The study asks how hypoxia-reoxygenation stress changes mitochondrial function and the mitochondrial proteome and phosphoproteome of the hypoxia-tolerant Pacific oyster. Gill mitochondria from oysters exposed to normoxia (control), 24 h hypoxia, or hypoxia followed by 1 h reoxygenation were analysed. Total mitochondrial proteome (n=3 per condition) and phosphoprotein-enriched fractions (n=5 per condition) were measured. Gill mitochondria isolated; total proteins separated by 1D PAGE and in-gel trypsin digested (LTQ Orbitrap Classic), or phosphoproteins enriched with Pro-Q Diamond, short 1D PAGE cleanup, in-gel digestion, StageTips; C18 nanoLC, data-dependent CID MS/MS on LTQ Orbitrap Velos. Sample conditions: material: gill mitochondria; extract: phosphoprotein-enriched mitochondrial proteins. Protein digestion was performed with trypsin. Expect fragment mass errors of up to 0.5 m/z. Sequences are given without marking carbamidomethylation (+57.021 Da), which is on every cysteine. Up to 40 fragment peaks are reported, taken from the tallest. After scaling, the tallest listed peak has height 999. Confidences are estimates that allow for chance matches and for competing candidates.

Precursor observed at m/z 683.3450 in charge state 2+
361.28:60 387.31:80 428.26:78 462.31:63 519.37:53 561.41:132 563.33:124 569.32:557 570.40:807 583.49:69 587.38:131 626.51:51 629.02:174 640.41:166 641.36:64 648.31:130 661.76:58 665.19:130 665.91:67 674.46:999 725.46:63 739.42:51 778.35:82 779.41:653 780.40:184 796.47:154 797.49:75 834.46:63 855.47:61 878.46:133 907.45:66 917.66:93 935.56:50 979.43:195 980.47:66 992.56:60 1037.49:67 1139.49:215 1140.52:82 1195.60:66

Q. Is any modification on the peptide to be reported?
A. Negative.

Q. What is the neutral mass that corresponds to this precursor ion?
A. 1364.675 Da = 2 × (m/z − 1.00728).

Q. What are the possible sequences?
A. LICTVTDTTWR
Probability correct: 0.99

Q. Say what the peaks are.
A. y2 (361.28) | b3 (387.31) | y3 (462.31) | y9-H2O^2 (561.41) | y4 (563.33) | b5-H2O (569.32) | y9^2 (570.40) | b5 (587.38) | precursor-H2O^2 (674.46) | y6 (779.41) | y6+i (780.40) | y7 (878.46) | y8 (979.43) | y8+i (980.47) | y9 (1139.49) | y9+i (1140.52)

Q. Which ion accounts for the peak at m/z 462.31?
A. What appears at m/z 462.31 is y3, namely the last 3 residues (TWR), charge 1+.

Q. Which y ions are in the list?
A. y2, y3, y4, y6, y7, y8 and y9.

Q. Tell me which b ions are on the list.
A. b3 and b5.

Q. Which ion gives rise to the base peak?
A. The ion observed at m/z 674.46 is precursor-H2O^2. It represents the whole peptide after loss of water.